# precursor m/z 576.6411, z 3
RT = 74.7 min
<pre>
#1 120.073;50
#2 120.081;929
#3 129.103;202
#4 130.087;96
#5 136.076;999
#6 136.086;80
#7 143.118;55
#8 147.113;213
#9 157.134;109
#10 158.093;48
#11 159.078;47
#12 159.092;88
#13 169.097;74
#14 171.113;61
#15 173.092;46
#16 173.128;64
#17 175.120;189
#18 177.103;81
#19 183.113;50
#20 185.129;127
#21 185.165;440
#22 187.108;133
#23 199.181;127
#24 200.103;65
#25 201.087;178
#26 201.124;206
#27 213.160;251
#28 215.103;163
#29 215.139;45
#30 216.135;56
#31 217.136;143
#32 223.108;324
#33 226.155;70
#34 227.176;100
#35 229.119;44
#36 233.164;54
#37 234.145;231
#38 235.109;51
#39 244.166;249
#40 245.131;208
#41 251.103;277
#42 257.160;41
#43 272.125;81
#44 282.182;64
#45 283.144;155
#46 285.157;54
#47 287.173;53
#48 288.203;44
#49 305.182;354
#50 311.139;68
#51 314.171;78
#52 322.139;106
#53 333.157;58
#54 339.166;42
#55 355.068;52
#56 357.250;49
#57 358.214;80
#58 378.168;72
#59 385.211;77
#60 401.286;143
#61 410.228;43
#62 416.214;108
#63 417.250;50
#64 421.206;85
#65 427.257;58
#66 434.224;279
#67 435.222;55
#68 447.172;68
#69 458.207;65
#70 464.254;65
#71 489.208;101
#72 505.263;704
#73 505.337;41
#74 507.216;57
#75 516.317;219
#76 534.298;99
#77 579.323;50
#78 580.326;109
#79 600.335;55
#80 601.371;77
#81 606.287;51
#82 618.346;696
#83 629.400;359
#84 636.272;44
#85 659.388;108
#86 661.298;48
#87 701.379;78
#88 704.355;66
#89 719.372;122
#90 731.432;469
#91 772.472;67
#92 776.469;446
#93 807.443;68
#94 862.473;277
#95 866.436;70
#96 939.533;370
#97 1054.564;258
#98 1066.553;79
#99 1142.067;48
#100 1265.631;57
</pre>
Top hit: IVSYAQGFMLLAEASK (confidence 99%)
Mods: none
Precursor error: +2.9 ppm
Annotation:
- F immonium, 120.081
- y1-H2O, 129.103
- y1-NH3, 130.087
- Y immonium, 136.076
- y1, 147.113
- internal LA-CO, 157.134
- internal AS, 159.078
- internal VS-H2O, 169.097
- internal AE-CO, 173.092
- internal LA, 185.129
- a2, 185.165
- internal VS, 187.108
- internal LL-CO, 199.181
- internal AQ, 200.103
- internal AE, 201.087
- b2, 213.160
- y2-H2O, 216.135
- internal ML-CO, 217.136
- internal SY-CO, 223.108
- internal LL, 227.176
- y2, 234.145
- internal YA, 235.109
- internal ML, 245.131
- internal SY, 251.103
- internal AEA, 272.125
- b3-H2O, 282.182
- y3-H2O, 287.173
- y3, 305.182
- internal LAE, 314.171
- internal SYA, 322.139
- internal QGF, 333.157
- internal MLL, 358.214
- internal LAEA, 385.211
- y4-H2O, 416.214
- internal VSYA, 421.206
- internal LLAE, 427.257
- y4, 434.224
- y5, 505.263
- b5, 534.298
- y6-H2O, 600.335
- y6, 618.346
- b7, 719.372
- y7, 731.432
- y8, 862.473
- b8, 866.436
- y10, 1066.553

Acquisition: The digestion used trypsin. Precursor fragmentation: HCD.